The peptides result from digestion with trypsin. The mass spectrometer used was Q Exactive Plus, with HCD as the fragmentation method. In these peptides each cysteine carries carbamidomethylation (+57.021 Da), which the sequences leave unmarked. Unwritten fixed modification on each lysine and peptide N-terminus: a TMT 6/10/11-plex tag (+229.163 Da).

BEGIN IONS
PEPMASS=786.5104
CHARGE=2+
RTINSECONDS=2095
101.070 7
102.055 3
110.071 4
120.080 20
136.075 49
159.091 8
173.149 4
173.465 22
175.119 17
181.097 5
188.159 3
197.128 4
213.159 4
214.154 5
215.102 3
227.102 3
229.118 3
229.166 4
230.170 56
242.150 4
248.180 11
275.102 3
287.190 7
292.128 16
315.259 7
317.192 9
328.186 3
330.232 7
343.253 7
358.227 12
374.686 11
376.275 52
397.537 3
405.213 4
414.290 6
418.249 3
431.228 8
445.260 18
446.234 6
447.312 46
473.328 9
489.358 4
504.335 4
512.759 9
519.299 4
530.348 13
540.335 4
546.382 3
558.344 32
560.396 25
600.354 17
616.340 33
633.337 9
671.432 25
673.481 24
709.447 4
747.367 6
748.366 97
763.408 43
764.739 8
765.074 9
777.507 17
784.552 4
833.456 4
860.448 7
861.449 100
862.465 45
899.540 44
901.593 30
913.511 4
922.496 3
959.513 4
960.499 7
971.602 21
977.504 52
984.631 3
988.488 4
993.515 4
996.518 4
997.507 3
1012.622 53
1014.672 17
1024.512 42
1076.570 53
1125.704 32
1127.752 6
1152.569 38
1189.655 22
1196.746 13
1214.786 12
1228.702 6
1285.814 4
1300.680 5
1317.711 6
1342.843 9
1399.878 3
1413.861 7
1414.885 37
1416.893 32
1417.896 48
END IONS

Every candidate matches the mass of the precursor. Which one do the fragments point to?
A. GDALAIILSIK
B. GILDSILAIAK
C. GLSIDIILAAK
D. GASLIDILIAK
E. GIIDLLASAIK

Candidate D, GASLIDILIAK.

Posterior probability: 99%
Peak assignments: 230.170 [cleaved tag]; 1012.622 [b8]; 376.275 [y1]; 447.312 [y2]; 899.540 [b7]; 558.344 [b4]; 1125.704 [b9]; 901.593 [y6]; 671.432 [b5]; 560.396 [y3]; 673.481 [y4]; 445.260 [b3]; 777.507 [precursor-H2O^2+]; 1014.672 [y7]; 530.348 [a4]; 1196.746 [b10]; 1214.786 [y9]; 358.227 [b2]; 287.190 [b1]; 330.232 [a2]; 1127.752 [y8]; 1285.814 [y10]; 540.335 [b4-H2O]; 984.631 [a8]